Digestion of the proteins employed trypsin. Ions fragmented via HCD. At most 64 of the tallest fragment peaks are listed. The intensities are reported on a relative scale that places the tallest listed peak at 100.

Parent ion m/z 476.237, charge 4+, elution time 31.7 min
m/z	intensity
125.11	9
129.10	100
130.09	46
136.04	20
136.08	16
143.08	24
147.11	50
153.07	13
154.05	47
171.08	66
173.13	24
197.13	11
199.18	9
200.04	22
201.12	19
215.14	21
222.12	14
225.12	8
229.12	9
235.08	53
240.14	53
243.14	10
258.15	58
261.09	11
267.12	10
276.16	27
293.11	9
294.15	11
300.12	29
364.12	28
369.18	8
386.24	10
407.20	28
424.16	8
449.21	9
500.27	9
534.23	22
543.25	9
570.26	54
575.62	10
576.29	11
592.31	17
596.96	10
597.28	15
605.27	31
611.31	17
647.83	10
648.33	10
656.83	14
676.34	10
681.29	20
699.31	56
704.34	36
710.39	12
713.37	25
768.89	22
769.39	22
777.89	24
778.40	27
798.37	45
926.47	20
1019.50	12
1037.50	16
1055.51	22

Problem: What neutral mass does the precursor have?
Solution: Mass (neutral) 1900.919 Da, computed as (m/z − 1.00728) × 4.

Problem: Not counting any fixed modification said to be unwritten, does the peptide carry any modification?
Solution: Yes. Modification entry: oxidation on M3.

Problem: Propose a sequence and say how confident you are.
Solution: LSM[+15.9949]EIEKEKVEYMEK
Estimated probability: 99%

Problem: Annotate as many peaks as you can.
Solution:
129.10 → y1-18
130.09 → y1-17
136.08 → imm. Y
147.11 → y1
173.13 → a2
201.12 → b2
215.14 → internal EI-28
225.12 → internal EI-18
229.12 → internal VE
235.08 → internal SM[+15.9949]
243.14 → internal EI
258.15 → y2-18
261.09 → internal ME
276.16 → y2
293.11 → internal EY
364.12 → internal SM[+15.9949]E
386.24 → internal KEK
407.20 → y3
424.16 → internal EYM
500.27 → internal EIEK
570.26 → y4
592.31 → y9^2
596.96 → y14^3
647.83 → y10-18^2
648.33 → y10-18^2 iso1
656.83 → y10^2
681.29 → y5-18
699.31 → y5
713.37 → y11^2
768.89 → y12-18^2
769.39 → y12-17^2
777.89 → y12^2
778.40 → y12^2 iso1
798.37 → y6
926.47 → y7
1037.50 → y8-18
1055.51 → y8

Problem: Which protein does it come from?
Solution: Merlin (NF2, P35240), residues 517 to 531.

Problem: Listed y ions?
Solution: y1, y2, y3, y4, y5, y6, y7, y8, y9, y10, y11, y12 and y14.

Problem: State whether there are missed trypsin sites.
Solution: 2, C-terminal to K7 and K9.